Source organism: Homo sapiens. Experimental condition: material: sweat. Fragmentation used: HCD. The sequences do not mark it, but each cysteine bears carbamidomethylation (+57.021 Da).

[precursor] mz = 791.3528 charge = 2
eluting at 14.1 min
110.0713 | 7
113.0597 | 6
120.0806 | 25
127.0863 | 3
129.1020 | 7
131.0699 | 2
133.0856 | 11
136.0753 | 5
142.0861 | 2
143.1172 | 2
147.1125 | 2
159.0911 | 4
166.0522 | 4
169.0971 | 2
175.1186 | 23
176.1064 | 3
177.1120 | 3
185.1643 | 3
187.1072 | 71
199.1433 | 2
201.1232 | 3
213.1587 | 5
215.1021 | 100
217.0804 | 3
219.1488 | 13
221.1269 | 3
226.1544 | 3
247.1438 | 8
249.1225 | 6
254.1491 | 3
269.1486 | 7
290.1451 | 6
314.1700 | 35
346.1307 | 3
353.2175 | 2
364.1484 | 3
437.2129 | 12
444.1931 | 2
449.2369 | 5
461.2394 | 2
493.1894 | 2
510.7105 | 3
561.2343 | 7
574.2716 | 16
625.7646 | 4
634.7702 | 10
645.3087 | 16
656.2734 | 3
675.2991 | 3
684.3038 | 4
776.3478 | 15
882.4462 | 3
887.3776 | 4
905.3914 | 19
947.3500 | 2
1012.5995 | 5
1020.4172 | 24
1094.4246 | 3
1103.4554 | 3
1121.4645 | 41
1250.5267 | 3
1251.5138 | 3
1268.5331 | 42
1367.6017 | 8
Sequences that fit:
1) DVVFTDEMAHFDR	near certain, 99%
PTMs: none
Elemental formula: C69H100N18O23S
Monoisotopic mass: 1580.6929 Da
Bonds covered: 11 of 12
Protein match: Catalase (CAT, P04040)
Protein's organism: Homo sapiens
Peaks accounted for:
110.0713 | 7 "H immonium"
113.0597 | 6 "none"
120.0806 | 25 "F immonium"
127.0863 | 3 "none"
129.1020 | 7 "none"
131.0699 | 2 "none"
133.0856 | 11 "none"
136.0753 | 5 "none"
142.0861 | 2 "none"
143.1172 | 2 "none"
147.1125 | 2 "none"
159.0911 | 4 "none"
166.0522 | 4 "none"
169.0971 | 2 "none"
175.1186 | 23 "y1"
176.1064 | 3 "none"
177.1120 | 3 "none"
185.1643 | 3 "none"
187.1072 | 71 "a2"
199.1433 | 2 "int VV"
201.1232 | 3 "none"
213.1587 | 5 "none"
215.1021 | 100 "b2"
217.0804 | 3 "int TD"
219.1488 | 13 "int VF-CO"
221.1269 | 3 "int FT-CO"
226.1544 | 3 "none"
247.1438 | 8 "int VF"
249.1225 | 6 "int FT"
254.1491 | 3 "none"
269.1486 | 7 "none"
290.1451 | 6 "y2"
314.1700 | 35 "b3"
346.1307 | 3 "none"
353.2175 | 2 "none"
364.1484 | 3 "int FTD"
437.2129 | 12 "y3"
444.1931 | 2 "y7-H2O 2+"
449.2369 | 5 "none"
461.2394 | 2 "b4"
493.1894 | 2 "int FTDE"
510.7105 | 3 "y8 2+"
561.2343 | 7 "y9 2+"
574.2716 | 16 "y4"
625.7646 | 4 "y10-H2O 2+"
634.7702 | 10 "y10 2+"
645.3087 | 16 "y5"
656.2734 | 3 "none"
675.2991 | 3 "y11-H2O 2+"
684.3038 | 4 "y11 2+"
776.3478 | 15 "y6"
882.4462 | 3 "none"
887.3776 | 4 "y7-H2O"
905.3914 | 19 "y7"
947.3500 | 2 "none"
1012.5995 | 5 "none"
1020.4172 | 24 "y8"
1094.4246 | 3 "none"
1103.4554 | 3 "y9-H2O"
1121.4645 | 41 "y9"
1250.5267 | 3 "y10-H2O"
1251.5138 | 3 "y10-NH3"
1268.5331 | 42 "y10"
1367.6017 | 8 "y11"